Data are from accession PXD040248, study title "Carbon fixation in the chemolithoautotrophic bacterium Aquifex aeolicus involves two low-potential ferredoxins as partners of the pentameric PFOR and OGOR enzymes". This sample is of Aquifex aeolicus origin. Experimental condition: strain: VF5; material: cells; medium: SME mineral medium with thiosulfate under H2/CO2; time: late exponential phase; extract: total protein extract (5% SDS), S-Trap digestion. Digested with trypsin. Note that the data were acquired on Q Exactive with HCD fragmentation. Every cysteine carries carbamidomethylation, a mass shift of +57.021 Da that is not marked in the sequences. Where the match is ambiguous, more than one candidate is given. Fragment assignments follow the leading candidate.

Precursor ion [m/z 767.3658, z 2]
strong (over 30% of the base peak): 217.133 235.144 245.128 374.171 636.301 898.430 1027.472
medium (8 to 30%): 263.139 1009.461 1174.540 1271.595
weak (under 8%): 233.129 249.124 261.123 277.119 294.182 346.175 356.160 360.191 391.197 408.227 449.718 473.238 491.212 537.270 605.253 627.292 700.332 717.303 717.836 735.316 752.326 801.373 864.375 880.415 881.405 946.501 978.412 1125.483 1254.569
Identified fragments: 294.18: y2 +FK; 408.23: y3 +N; 537.27: y4 +E; 700.33: y5 +Y; 801.37: y6 +T; 898.43: y7 +P; 449.72: y7++; 1027.47: y8 +E; 1174.54: y9 +F; 1271.60: y10 +P; 717.84: y11++ +Y; 263.14: b2 +VY; 360.19: b3 +P; 636.30: b5 +FE; 391.20: y3-NH3; 880.42: y7-H2O; 881.41: y7-NH3; 1009.46: y8-H2O; 1254.57: y10-NH3; 627.29: y10-H2O++; 245.13: b2-H2O; 235.14: a2; 233.13: int. YP-CO; 249.12: int. FE-CO; 261.12: int. YP; 277.12: int. FE; 356.16: int. PFE-H2O; 374.17: int. PFE; 491.21: int. EPTY; 605.25: int. PTYEN; 752.33: int. PTYENF
Candidates: {"VYPFEPTYENFK": "99%"}
Modifications: none; Chemical formula: C75H100N14O21; Error: -1.1 ppm; Explained intensity: 87%; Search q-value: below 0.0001; Protein's organism: Aquifex aeolicus; Observed mass: 1532.717 Da